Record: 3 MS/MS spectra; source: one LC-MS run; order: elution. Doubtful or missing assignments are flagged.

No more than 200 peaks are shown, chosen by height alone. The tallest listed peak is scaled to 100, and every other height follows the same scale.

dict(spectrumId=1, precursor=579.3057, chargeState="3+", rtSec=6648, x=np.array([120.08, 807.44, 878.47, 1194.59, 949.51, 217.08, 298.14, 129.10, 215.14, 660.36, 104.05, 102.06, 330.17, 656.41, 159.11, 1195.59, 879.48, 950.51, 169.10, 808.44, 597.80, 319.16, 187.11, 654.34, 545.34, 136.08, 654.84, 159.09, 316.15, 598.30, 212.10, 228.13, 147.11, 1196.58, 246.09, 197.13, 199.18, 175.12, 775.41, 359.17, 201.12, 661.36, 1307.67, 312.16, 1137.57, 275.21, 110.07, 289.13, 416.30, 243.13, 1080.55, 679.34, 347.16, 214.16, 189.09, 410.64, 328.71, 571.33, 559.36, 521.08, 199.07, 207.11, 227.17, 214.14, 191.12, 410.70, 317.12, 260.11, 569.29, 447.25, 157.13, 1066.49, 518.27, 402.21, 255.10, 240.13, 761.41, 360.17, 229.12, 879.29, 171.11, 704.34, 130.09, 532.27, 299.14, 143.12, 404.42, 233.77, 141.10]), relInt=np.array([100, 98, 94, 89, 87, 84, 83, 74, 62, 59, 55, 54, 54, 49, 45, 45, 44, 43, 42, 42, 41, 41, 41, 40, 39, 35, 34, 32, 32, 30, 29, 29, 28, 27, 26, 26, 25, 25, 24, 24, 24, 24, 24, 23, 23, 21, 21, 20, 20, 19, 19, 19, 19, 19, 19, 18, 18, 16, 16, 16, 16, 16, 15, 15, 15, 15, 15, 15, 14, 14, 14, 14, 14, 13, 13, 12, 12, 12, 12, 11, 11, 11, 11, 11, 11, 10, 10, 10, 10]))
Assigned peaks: no assignments
Best hit: unassigned

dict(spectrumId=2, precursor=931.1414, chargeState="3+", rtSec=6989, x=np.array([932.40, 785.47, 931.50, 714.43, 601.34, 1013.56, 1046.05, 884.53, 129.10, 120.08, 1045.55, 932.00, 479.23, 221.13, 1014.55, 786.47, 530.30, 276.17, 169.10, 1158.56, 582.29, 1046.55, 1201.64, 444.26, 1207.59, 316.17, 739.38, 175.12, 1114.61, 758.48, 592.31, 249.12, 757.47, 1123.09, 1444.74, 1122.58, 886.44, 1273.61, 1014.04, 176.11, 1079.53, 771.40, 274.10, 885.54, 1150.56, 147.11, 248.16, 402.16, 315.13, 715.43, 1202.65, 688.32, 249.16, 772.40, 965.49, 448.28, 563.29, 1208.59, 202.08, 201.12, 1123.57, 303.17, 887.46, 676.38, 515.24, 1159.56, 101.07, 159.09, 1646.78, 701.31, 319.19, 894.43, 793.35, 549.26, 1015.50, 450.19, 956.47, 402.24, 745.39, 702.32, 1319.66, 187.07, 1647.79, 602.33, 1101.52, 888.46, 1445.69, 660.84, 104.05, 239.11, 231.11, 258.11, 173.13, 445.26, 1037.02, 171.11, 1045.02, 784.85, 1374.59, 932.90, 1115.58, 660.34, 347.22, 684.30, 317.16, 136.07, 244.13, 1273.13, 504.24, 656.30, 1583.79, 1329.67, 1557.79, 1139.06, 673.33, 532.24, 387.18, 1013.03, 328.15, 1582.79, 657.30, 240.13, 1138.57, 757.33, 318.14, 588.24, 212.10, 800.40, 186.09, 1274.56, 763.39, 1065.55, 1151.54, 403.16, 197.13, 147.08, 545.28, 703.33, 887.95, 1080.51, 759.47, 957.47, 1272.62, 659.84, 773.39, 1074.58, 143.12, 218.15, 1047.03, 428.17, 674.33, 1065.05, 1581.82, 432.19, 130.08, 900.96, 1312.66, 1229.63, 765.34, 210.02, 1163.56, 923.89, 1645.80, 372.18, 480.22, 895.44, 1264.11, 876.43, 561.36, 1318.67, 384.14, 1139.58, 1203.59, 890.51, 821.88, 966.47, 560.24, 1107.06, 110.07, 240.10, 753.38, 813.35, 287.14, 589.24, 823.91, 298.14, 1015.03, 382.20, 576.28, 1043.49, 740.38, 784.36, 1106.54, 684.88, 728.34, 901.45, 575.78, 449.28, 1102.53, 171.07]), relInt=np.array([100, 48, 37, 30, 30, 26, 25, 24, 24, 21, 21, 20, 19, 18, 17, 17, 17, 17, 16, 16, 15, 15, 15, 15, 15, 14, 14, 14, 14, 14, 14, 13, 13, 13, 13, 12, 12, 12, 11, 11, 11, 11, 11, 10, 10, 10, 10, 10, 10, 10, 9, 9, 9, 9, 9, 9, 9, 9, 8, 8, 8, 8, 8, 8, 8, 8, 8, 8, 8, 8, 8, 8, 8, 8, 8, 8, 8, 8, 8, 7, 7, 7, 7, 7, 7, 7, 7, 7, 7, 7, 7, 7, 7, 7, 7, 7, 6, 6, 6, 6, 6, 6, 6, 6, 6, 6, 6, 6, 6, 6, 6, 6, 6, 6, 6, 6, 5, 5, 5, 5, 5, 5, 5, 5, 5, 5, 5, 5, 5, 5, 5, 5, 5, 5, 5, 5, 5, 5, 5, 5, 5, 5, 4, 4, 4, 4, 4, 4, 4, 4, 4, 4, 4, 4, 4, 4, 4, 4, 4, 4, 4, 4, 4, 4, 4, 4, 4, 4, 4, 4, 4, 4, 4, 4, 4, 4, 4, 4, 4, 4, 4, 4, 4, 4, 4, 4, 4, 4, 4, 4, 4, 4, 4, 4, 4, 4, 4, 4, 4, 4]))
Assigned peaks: no assignments
Best hit: no reliable match

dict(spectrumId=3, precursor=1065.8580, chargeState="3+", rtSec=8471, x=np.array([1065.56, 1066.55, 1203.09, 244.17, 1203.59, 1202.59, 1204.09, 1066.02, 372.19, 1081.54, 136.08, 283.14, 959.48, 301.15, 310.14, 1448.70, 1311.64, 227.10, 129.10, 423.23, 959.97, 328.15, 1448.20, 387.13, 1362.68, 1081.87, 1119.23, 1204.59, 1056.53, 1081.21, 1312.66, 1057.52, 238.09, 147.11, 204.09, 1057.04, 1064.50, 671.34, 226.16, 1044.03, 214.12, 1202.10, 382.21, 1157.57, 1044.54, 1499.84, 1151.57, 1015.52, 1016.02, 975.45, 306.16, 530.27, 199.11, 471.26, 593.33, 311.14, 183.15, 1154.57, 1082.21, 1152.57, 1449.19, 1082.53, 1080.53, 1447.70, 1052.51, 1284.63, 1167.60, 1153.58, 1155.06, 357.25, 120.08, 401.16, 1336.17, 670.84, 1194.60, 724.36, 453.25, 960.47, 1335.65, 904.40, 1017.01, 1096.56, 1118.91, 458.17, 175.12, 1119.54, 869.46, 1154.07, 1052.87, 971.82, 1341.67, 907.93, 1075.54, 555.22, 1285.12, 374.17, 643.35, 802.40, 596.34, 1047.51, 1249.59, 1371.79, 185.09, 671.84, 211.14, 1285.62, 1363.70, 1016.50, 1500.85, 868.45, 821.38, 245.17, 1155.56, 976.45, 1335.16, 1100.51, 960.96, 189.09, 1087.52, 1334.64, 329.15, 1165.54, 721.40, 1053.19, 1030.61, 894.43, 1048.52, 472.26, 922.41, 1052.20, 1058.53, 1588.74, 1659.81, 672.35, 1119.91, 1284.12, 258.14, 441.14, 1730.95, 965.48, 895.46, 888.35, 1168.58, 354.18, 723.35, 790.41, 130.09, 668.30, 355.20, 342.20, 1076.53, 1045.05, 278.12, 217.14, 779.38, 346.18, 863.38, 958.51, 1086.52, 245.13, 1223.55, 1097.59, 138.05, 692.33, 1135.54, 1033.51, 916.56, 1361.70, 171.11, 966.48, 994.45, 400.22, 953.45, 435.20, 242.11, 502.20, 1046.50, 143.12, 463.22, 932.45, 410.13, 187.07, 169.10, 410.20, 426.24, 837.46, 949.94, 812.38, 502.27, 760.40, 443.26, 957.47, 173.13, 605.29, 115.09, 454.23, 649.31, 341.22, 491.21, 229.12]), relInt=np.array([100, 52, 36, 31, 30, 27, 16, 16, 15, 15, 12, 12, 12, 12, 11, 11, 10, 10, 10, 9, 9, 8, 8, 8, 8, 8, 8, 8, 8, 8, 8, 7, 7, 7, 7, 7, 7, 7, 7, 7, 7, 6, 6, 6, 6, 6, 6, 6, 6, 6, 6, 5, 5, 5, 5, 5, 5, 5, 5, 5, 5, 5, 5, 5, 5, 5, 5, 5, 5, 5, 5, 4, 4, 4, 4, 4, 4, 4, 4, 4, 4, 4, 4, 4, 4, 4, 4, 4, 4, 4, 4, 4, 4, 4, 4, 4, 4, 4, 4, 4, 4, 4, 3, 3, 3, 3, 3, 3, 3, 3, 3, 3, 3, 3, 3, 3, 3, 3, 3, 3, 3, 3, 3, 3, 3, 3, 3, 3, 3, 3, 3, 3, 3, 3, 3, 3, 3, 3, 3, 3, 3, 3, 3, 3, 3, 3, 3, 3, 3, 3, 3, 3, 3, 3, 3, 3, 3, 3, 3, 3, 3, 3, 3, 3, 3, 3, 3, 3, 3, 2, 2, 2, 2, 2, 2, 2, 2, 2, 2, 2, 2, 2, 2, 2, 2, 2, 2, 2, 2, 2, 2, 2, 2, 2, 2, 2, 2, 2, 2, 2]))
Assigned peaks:
mz,ion
120.08,immonium F
129.10,y1-H2O
130.09,y1-NH3
136.08,immonium Y
147.11,y1
214.12,b2
226.16,y2-H2O
242.11,int(PGS)
244.17,y2
245.17,y2 13C
258.14,int(SVA)
283.14,b3-H2O
301.15,b3
357.25,y3
372.19,int(NSVA)
382.21,b4-H2O
400.22,b4
443.26,a5
453.25,b5-H2O
454.23,b5-NH3
471.26,b5
472.26,b5 13C
605.29,int(PGSSIY)
721.40,y6
868.45,y7
869.46,y7 13C
895.46,b10-NH3
1016.50,y19^2+
1075.54,b11
1096.56,y9
1167.60,y10
1311.64,y12
1588.74,y14
1659.81,y15
Best hit: VNSVAPGSSIYSETAAANYGSADIFNSYIPK selected as M+2
How sure: high

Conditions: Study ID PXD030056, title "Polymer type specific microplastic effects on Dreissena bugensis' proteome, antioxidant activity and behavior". Sampled organism(s): Dreissena rostriformis bugensis. Recorded for this sample: material: digestive gland. The proteins had been digested by trypsin. For these measurements the instrument was Q Exactive HF-X.